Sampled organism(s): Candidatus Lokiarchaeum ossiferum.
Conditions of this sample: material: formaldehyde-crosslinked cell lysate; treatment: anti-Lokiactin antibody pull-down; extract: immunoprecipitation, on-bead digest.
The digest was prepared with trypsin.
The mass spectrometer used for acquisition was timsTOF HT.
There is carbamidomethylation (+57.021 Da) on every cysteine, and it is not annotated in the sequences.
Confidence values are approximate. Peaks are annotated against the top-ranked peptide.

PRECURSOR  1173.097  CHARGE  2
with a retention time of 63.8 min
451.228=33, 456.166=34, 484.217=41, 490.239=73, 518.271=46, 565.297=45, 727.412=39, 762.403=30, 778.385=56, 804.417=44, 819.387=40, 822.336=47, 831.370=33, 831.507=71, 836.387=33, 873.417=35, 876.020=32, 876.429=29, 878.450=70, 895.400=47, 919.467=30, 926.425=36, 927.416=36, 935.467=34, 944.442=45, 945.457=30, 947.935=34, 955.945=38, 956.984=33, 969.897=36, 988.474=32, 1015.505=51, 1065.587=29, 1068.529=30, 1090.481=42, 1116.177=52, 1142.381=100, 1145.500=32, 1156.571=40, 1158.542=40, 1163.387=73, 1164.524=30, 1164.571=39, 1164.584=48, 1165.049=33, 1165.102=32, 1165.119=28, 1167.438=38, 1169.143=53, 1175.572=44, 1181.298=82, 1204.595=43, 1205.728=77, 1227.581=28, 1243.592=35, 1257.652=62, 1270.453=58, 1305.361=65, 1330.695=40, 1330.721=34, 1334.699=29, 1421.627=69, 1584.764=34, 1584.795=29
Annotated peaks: 878.45 (y8); 1330.70 (y12); 873.42 (b9); 944.44 (b10 +A); 1015.51 (b11 +A); 1584.80 (y15-NH3); 926.43 (b10-H2O); 1164.58 (precursor-NH3++)
Potential peptides:
1. IVGASCVGEAAPELISEVSVAMR, toss-up
Measured neutral mass: 2344.179 Da